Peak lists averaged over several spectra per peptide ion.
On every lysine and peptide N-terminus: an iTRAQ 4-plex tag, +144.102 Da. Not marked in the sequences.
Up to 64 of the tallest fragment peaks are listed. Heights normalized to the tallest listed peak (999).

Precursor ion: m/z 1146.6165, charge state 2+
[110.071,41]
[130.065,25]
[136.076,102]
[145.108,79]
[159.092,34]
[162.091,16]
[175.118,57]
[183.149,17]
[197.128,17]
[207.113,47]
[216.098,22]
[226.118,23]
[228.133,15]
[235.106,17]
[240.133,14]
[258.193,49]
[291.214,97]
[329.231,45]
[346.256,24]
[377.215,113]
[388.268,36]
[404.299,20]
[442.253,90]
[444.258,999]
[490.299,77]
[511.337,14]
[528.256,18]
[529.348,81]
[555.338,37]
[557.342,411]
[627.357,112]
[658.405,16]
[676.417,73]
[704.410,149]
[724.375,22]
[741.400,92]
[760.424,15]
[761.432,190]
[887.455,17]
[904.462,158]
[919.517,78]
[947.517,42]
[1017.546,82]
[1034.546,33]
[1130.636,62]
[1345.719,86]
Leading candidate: LADLFGWSQLIYNHITTR (confident, 99%)
Elemental formula: C104[13C]3H162N27[15N]O28
Theoretical neutral mass: 2291.2184 Da
Backbone bonds with an ion: 16 of 17
Order not shown by the fragments: none
What each peak is: 110.071 = imm(H); 136.076 = imm(Y); 145.108 = whole tag; 159.092 = imm(W); 175.118 = y1; 216.098 = SQ internal; 258.193 = b1; 329.231 = b2; 377.215 = y3; 444.258 = b3; 490.299 = y4; 528.256 = IYNH internal; 529.348 = a4; 557.342 = b4; 627.357 = y5; 676.417 = a5; 704.410 = b5; 724.375 = y6-NH3; 741.400 = y6; 761.432 = b6; 904.462 = y7; 919.517 = a7; 947.517 = b7; 1017.546 = y8; 1034.546 = b8; 1130.636 = y9; 1345.719 = y11

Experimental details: Organism: Plasmodium falciparum. These are HCD spectra.